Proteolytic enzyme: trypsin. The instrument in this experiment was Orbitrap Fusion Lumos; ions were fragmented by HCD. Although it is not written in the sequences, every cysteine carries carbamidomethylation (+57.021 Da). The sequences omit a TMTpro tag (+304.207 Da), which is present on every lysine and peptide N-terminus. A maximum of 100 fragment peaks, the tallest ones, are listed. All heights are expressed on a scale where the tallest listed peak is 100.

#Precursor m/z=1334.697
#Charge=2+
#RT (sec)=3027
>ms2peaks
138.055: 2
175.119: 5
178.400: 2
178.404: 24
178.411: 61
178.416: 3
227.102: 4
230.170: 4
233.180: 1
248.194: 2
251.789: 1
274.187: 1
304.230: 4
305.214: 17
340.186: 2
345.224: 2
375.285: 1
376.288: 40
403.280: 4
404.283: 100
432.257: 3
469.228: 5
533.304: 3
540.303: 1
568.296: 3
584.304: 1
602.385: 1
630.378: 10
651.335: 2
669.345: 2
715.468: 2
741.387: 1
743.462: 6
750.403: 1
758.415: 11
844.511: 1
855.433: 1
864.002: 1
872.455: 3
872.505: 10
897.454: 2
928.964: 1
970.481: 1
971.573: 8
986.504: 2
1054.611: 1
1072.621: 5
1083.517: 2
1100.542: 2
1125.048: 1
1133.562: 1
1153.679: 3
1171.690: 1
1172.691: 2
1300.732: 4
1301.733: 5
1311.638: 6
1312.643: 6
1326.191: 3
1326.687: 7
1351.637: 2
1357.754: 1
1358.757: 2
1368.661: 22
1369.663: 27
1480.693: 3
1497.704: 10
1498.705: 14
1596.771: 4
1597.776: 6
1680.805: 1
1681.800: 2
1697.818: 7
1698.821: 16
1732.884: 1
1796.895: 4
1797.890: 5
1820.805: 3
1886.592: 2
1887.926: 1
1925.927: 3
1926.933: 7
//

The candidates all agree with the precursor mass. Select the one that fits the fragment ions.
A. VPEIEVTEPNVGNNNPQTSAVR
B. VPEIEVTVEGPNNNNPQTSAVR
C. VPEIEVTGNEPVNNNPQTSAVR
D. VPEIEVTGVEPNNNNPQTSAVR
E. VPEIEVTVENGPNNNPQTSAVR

B fits best.

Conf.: confident, 99%
Fragment annotation:
- b1, 404.283
- a1, 376.288
- y13 isotope, 1369.663
- y13, 1368.661
- tag ion, 305.214
- y14 isotope, 1498.705
- y7, 758.415
- y14, 1497.704
- b3, 630.378
- b5, 872.505
- b6, 971.573
- precursor-NH3^2+ isotope, 1326.687
- y16, 1697.818
- b4, 743.462
- y12 isotope, 1312.643
- y15 isotope, 1597.776
- y12, 1311.638
- y17 isotope, 1797.890
- b9 isotope, 1301.733
- b7, 1072.621
- int. PEIE, 469.228
- y1, 175.119
- int. PE, 227.102
- b9, 1300.732
- y15, 1596.771
- y17, 1796.895
- precursor-NH3^2+, 1326.191
- int. PEIEV, 568.296
- y5, 533.304
- b8-H2O, 1153.679
- y4, 432.257
- y8, 872.455
- y18, 1925.927
- y13-NH3, 1351.637
- int. PEIEVT, 669.345
- y9, 986.504
- int. PEI, 340.186
- a4, 715.468
- y10, 1100.542
- b10 isotope, 1358.757
- y10-NH3, 1083.517
- b8 isotope, 1172.691
- y16-NH3 isotope, 1681.800
- y3, 345.224
- y2, 274.187
- b8, 1171.690
- b7-H2O, 1054.611
- a3, 602.385
- int. PQTSAV, 584.304
- y8-NH3, 855.433
- b10, 1357.754
- y16-NH3, 1680.805
- y7-NH3, 741.387
- a5, 844.511